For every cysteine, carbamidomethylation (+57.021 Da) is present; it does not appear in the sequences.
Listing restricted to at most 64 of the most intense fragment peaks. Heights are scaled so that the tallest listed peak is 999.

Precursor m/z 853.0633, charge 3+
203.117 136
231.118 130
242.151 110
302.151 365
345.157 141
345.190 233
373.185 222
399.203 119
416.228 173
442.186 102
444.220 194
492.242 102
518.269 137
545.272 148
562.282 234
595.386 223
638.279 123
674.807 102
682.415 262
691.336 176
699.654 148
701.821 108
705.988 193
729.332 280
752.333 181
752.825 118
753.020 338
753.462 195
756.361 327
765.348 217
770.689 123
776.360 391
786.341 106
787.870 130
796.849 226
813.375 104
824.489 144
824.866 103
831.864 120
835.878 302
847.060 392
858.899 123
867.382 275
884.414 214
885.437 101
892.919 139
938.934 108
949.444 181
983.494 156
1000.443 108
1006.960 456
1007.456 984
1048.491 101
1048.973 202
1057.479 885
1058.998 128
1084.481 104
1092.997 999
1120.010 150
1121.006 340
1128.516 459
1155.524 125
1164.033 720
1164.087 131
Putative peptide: MVAAATN[Deamidated]NLCEAANAAVQGHASQEK
Certainty: 80%
Alternatives: MVAAATNN[Deamidated]LCEAANAAVQGHASQEK (15%)
Localization is not certain.
Taxon: Homo sapiens
Assignments, assuming the first:
231.118 → b_2
242.151 → internal-VAA
302.151 → b_3
373.185 → b_4
416.228 → a_5
444.220 → b_5
492.242 → y_9 2+
545.272 → b_6
562.282 → y_5
691.336 → y_14 2+
756.361 → y_7
776.360 → y_23 3+
835.878 → y_16 2+
847.060 → p-H2O 3+
867.382 → y_8-NH3
884.414 → y_8
949.444 → y_18 2+
983.494 → y_9
1006.960 → y_19 2+
1007.456 → y_19 2+ iso1
1048.491 → y_20-H2O 2+
1048.973 → y_20-NH3 2+
1057.479 → y_20 2+
1084.481 → y_21-NH3 2+
1092.997 → y_21 2+
1120.010 → y_22-NH3 2+
1128.516 → y_22 2+
1155.524 → y_23-NH3 2+
1164.033 → y_23 2+

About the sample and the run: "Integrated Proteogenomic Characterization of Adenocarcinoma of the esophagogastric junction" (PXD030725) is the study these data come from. The sample derives from Homo sapiens. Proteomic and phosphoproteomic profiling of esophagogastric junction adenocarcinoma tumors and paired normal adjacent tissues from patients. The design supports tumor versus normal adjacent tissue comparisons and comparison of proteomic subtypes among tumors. Protease used: trypsin. Data acquired on autoflex.